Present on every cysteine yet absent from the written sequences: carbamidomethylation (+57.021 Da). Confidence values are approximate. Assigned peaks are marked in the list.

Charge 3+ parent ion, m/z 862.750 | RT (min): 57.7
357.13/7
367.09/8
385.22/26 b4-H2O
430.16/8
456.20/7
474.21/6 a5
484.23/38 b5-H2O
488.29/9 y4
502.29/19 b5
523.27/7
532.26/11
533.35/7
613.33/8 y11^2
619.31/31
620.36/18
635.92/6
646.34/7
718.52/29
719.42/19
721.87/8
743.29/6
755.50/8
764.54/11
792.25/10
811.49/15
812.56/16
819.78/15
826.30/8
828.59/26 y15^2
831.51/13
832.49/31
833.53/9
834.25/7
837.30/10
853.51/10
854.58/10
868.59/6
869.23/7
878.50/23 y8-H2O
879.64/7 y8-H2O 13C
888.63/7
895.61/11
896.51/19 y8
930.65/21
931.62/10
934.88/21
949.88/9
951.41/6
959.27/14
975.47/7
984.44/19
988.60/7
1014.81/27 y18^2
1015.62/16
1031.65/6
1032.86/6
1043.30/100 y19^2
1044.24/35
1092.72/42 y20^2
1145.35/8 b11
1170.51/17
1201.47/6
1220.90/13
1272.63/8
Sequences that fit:
  SN[Deamidated]SIVGPDCTITDSEIGHDVVITR: highly likely, 85%
Molecular formula: C107H176N30O42S
Intensity explained: 37%
Protein: Bifunctional protein GlmU (glmU, A0A9X5LSL4)
Protein positions: 305-328
Neutral mass: 2585.228 Da
Order not fixed by the main ion series: S1-I4, P7-C9, T10-I11, T12-D13, S14-I16, G17-V20, V21-R24

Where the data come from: Species of origin: Cutibacterium granulosum DSM 20700. Protease for the digest: trypsin. Run on Orbitrap Fusion Lumos, fragmented with CID. MS2 resolution: low (0.5 m/z tolerance).